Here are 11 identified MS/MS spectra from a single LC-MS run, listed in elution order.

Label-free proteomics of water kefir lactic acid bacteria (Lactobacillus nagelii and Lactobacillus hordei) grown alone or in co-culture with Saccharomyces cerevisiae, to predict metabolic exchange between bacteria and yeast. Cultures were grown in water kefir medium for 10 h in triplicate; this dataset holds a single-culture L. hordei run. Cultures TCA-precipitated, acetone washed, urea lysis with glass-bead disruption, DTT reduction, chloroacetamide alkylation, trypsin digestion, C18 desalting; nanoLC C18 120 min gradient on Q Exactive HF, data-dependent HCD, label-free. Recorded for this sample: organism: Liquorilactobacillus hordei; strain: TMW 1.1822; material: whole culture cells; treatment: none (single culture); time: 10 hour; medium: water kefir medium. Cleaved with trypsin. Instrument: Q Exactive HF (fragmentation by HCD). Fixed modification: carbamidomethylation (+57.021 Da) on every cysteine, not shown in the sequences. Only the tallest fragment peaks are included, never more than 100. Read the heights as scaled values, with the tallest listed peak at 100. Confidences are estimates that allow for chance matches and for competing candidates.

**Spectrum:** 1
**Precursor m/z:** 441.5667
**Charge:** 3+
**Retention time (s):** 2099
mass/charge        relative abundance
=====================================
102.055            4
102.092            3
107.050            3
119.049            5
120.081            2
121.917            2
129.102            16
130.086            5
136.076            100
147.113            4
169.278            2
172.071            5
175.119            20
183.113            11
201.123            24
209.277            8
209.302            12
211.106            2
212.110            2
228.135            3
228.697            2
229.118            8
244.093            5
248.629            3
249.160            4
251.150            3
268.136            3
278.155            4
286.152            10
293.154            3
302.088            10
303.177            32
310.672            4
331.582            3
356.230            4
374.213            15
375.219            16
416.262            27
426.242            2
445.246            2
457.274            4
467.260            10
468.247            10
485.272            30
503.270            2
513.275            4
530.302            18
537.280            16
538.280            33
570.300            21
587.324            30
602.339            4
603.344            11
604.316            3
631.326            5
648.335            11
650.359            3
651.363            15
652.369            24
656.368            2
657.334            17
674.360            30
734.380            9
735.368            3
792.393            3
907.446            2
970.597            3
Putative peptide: KLNEYSGNLQR isolated at M+1
Probability: 99%
Peak identities:
ion	m/z
y1	175.119
y2	303.177
y3	416.262
y4	530.302
y5	587.324
y6	674.360
b3	356.230
b4	485.272
b5	648.335
b6	735.368
b7	792.393
y2-NH3	286.152
y4-NH3	513.275
y5-NH3	570.300
y6-NH3	657.334
b4-H2O	467.260
b4-NH3	468.247
a4	457.274
internal-GN	172.071
internal-LN	228.135
internal-NE	244.093
immonium E	102.055
immonium Y	136.076

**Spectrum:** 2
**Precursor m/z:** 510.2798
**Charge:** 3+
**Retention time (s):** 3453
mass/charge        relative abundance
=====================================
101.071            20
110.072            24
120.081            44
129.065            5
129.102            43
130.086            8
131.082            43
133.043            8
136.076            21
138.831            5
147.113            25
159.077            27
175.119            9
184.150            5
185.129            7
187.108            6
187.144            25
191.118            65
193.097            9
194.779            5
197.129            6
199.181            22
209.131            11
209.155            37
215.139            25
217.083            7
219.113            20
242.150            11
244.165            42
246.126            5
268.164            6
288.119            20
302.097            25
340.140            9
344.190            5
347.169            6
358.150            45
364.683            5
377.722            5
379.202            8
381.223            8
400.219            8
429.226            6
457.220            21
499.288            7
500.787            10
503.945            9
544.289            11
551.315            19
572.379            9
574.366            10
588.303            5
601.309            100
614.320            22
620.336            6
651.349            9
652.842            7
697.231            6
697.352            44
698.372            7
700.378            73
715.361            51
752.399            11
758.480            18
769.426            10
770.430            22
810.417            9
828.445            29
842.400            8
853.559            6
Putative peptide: DGKVVDTLVGYHPK isolated at M+1
Probability: 99%
Peak identities:
ion	m/z
y1	147.113
y2	244.165
y3	381.223
y3++	191.118
y4	544.289
y5	601.309
y6	700.378
b4	400.219
b5	499.288
b6	614.320
b7	715.361
b8	828.445
y1-H2O	129.102
y1-NH3	130.086
b7-H2O	697.352
prec-H2O+++	503.945
internal-TL-CO	187.144
internal-TL-H2O	197.129
internal-TL	215.139
internal-DT	217.083
internal-GYH	358.150
internal-VGYH	457.220
immonium H	110.072
immonium Y	136.076

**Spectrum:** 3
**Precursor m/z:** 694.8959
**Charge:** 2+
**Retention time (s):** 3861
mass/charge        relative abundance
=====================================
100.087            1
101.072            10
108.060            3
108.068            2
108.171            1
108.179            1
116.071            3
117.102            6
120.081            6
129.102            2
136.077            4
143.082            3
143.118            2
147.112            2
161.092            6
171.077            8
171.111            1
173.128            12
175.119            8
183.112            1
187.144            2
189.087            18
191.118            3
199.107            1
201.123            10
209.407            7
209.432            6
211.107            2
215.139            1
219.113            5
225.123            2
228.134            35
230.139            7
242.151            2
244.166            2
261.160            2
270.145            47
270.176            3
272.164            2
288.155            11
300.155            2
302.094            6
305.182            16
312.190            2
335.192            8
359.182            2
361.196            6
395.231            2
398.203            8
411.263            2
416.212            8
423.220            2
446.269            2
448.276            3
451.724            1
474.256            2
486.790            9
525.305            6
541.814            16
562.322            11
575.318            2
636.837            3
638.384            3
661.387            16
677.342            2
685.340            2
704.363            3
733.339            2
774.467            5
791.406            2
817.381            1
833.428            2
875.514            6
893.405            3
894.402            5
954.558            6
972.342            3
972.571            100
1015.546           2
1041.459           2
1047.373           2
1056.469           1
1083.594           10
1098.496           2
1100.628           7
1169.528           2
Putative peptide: STVQPTIVNISTK isolated at M+1
Probability: 99%
Peak identities:
ion	m/z
y1	147.112
y3	335.192
y4	448.276
y5	562.322
y6	661.387
y7	774.467
y8	875.514
y9	972.571
y9++	486.790
y10	1100.628
b2	189.087
b3	288.155
b4	416.212
y1-H2O	129.102
y9-H2O	954.558
y10-NH3	1083.594
y10-H2O++	541.814
b2-H2O	171.077
b3-H2O	270.145
b4-H2O	398.203
a2	161.092
internal-PT-CO	171.111
internal-TV-CO	173.128
internal-TV-H2O	183.112
internal-TI-CO	187.144
internal-PT	199.107
internal-TV	201.123
internal-TI	215.139
internal-VQ	228.134
internal-PTI	312.190
internal-PTIVN	525.305
internal-PTIVNI	638.384
immonium Q	101.072

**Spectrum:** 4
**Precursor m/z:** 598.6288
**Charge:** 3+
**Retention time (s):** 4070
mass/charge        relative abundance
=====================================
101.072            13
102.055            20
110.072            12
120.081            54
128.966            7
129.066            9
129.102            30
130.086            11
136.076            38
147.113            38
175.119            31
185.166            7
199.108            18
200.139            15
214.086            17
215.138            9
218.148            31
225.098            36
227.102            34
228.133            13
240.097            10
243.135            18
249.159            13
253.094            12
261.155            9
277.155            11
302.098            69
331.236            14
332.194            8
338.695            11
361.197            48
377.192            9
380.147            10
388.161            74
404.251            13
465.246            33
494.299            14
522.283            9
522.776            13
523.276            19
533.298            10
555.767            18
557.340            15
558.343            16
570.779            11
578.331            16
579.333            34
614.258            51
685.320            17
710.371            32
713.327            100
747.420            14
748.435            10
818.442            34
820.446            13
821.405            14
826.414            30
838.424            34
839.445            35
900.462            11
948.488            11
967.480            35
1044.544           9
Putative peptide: SHYPEVLEQSEYIAK isolated at M+1
Probability: 99%
Peak identities:
ion	m/z
y1	147.113
y2	218.148
y3	331.236
y4	494.299
y6	710.371
y7	838.424
y8	967.480
b2	225.098
b3	388.161
b5	614.258
b6	713.327
b7	826.414
y1-H2O	129.102
y1-NH3	130.086
y2-H2O	200.139
y7-NH3	821.405
internal-SEY	380.147
immonium Q	101.072
immonium E	102.055
immonium H	110.072
immonium Y	136.076

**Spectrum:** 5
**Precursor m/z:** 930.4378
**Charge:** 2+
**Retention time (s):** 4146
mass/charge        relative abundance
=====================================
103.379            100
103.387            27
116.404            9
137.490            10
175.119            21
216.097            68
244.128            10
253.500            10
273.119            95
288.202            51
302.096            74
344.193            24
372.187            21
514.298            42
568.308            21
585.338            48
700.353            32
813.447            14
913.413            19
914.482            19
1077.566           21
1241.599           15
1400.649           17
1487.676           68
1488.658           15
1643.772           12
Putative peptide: SQGVSCYYTLDAGPNVK isolated at M+1
Probability: 99%
Peak identities:
ion	m/z
y5	514.298
y6	585.338
y7	700.353
y8	813.447
y9	914.482
y10	1077.566
y12	1400.649
y13	1487.676
y15	1643.772
b2	216.097
b3	273.119
b4	372.187
y6-NH3	568.308
a4	344.193
internal-GVS	244.128

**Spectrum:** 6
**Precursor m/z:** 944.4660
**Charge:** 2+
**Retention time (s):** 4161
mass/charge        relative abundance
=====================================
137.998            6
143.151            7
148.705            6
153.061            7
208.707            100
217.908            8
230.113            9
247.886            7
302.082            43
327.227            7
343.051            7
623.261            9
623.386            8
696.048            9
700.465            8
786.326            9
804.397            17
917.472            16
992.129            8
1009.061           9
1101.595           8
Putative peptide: KDDTYYALLGAQDANTK isolated at M+1
Probability: 90%
Peak identities:
ion	m/z
y8	804.397
y9	917.472
y11	1101.595
b5	623.261
b6	786.326

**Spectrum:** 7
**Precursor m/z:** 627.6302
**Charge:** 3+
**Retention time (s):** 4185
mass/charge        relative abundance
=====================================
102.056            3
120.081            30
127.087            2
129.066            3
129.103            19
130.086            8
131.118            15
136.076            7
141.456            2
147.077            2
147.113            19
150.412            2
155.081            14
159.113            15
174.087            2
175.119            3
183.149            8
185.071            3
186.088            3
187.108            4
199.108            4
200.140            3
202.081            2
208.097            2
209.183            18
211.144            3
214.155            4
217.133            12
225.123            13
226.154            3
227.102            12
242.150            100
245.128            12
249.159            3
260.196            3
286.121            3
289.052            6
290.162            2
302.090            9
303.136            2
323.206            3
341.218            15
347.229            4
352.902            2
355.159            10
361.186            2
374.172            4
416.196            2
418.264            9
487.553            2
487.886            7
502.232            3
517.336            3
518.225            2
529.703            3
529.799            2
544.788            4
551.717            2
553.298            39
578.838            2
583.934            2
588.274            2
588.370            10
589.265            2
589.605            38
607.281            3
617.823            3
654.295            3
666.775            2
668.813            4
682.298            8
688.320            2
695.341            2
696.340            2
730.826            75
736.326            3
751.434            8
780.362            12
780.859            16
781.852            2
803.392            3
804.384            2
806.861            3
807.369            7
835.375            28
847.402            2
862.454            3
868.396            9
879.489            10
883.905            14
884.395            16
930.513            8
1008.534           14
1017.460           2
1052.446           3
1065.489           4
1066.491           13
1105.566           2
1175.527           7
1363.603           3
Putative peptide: LPGFEDREISEMSGGQK isolated at M+1
Probability: 85%
Competing matches: another sequence or form 15%
Peak identities:
ion	m/z
y1	147.113
y6	607.281
y7	736.326
y10	1065.489
y12++	668.813
y14++	806.861
y15++	835.375
y16++	883.905
y16+++	589.605
b2	211.144
y1-H2O	129.103
y1-NH3	130.086
y6-H2O	589.265
a2	183.149
immonium E	102.056
immonium F	120.081
y14++ isotope	807.369
y10 isotope	1066.491

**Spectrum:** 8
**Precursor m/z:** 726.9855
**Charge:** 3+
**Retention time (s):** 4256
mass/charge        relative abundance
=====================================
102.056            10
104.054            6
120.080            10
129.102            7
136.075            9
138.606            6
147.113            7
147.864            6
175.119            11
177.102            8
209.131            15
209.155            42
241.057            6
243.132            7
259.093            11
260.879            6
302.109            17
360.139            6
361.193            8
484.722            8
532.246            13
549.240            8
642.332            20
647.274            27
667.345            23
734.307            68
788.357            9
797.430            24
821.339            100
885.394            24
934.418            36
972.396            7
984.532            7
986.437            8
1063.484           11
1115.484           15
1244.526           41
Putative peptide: AYRFESMTEELSSDNNER isolated at M+1
Probability: 99%
Peak identities:
ion	m/z
y1	175.119
y4	532.246
y5	647.274
y6	734.307
y7	821.339
y8	934.418
b7	885.394
b8	986.437
b9	1115.484
b10	1244.526
b8-H2O++	484.722
b9-H2O++	549.240
internal-EL	243.132
internal-EE	259.093
internal-TEE	360.139
immonium E	102.056
immonium M	104.054
immonium F	120.080
immonium Y	136.075

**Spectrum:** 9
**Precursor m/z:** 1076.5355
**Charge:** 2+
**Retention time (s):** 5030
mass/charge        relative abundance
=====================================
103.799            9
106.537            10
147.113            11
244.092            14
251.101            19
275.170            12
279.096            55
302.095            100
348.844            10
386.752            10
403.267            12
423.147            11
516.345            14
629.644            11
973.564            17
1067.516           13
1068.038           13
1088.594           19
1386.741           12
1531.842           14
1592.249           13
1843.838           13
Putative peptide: DYVNEGSGLQDTLNELKQK isolated at M+1
Probability: 90%
Peak identities:
ion	m/z
y1	147.113
y2	275.170
y3	403.267
y4	516.345
y8	973.564
y9	1088.594
y12	1386.741
b2	279.096
a2	251.101
prec-NH3++	1067.516
internal-NE	244.092

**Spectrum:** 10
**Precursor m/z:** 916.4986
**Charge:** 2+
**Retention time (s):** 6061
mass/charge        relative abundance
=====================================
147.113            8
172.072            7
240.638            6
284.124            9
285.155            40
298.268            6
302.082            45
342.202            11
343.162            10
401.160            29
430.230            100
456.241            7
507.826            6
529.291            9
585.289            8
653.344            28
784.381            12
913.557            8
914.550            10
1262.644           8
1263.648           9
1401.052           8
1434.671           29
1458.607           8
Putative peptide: LLDAGVELVTQYVPADK isolated at M+1
Probability: 85%
Competing matches: another sequence or form 15%
Peak identities:
ion	m/z
y1	147.113
y4	430.230
y5	529.291
y11	1262.644
b3	342.202
internal-PAD	284.124
internal-DAGV	343.162
y11 isotope	1263.648

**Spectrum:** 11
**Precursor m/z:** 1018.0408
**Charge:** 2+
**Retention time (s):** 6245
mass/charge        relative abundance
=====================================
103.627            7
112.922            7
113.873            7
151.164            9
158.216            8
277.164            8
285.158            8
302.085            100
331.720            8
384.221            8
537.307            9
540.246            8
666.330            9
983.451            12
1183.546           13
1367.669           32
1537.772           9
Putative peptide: VLNGLGIAILSTSEGVM(ox)TDK isolated at M+1
Probability: 85%
Competing matches: another sequence or form 15%
Peak identities:
ion	m/z
y11	1183.546
y13	1367.669
y15	1537.772
b4	384.221
b6-NH3	537.307